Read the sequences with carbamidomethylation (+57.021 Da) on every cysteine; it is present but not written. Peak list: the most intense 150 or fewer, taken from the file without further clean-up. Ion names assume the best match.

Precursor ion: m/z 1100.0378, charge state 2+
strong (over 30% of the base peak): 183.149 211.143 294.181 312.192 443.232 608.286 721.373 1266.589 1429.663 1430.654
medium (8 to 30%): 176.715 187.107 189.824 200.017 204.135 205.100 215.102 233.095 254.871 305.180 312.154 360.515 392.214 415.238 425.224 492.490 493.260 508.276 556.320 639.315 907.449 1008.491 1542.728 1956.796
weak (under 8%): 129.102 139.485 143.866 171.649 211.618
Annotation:
- int. PIT, 312.192
- int. PIT-H2O, 294.181
- y_6, 608.286
- int. PI-CO, 183.149
- y_12, 1266.589
- y_13, 1429.663
- int. PITM, 443.232
- int. PI, 211.143
- y_7, 721.373
- y_5, 493.260
- a_2, 187.107
- y_4, 392.214
- b_6-H2O, 639.315
- int. TM, 233.095
- b_3, 312.154
- b_2, 215.102
- y_2, 204.135
- b_5-H2O, 508.276
- y_14, 1542.728
- y_3, 305.180
- int. TM-CO, 205.100
- y_1-H2O, 129.102
Best match: DVPITMIYGANTW[Oxidation]IDTSTGK
Estimated confidence: 0.98
Modified residues: oxidation on W13
Molecular formula: C97H151N23O33S
Theoretical neutral mass: 2198.0565 Da
Mass error: +2.1 ppm
Intensity explained: 78%
Cleavages seen: 11 of 19
Neutral mass: 2198.061 Da

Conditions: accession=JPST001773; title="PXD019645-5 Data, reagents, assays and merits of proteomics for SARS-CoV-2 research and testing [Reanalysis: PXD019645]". The sample was digested using trypsin. MS instrument: Orbitrap Fusion Lumos.